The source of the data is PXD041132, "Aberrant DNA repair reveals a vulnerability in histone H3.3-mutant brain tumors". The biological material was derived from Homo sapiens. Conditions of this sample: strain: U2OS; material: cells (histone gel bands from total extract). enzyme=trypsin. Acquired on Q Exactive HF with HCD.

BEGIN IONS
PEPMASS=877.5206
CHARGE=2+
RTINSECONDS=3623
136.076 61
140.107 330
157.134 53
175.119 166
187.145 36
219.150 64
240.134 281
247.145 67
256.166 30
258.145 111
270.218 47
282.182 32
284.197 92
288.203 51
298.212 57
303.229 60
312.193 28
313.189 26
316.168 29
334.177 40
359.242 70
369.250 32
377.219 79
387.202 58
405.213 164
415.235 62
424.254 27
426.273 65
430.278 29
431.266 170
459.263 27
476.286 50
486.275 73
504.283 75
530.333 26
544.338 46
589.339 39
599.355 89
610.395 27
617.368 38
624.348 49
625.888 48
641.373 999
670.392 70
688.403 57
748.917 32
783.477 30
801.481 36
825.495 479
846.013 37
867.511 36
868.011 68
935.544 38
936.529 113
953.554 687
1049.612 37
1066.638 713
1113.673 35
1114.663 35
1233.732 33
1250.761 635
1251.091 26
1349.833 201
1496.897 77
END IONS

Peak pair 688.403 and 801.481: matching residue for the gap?
The distance between the peaks is 113.078, which fits the residue mass of leucine or isoleucine (L/I), 113.084.

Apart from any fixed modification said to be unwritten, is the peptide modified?
Yes. Modification(s): propionylation on K6 and propionylation on K9.

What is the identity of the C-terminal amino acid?
Arginine, i.e. R.

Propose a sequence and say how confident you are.
ASVFVK[+56.0262]LQK[+56.0262]PNAAIR
Estimated confidence: 90%

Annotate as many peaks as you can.
m/z 641.373: y6
m/z 1066.638: y9
m/z 953.554: y8
m/z 1250.761: y10
m/z 825.495: y7
m/z 240.134: b3-18
m/z 1349.833: y11
m/z 431.266: int. FVK[+56.0262]
m/z 175.119: y1
m/z 405.213: b4
m/z 936.529: y8-17
m/z 258.145: b3
m/z 284.197: int. VK[+56.0262]
m/z 377.219: a4
m/z 1496.897: y12
m/z 504.283: b5
m/z 486.275: b5-18
m/z 359.242: y3
m/z 670.392: b6-18
m/z 247.145: int. VF
m/z 426.273: int. K[+56.0262]LQ
m/z 219.150: int. VF-28
m/z 387.202: b4-18
m/z 298.212: int. K[+56.0262]L
m/z 688.403: b6
m/z 288.203: y2
m/z 476.286: a5
m/z 624.348: y6-17
m/z 625.888: y10(2+)
m/z 270.218: int. K[+56.0262]L-28
m/z 334.177: int. SVF
m/z 617.368: y10-17(2+)
m/z 1049.612: y9-17
m/z 801.481: b7
m/z 1113.673: b9
m/z 1233.732: y10-17
m/z 282.182: int. K[+56.0262]P
m/z 256.166: int. AAI
m/z 783.477: b7-18
m/z 316.168: int. SVF-18
m/z 430.278: y4
m/z 610.395: int. K[+56.0262]LQK[+56.0262]
m/z 313.189: int. QK[+56.0262]
m/z 530.333: int. VFVK[+56.0262]

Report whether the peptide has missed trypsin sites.
It has none.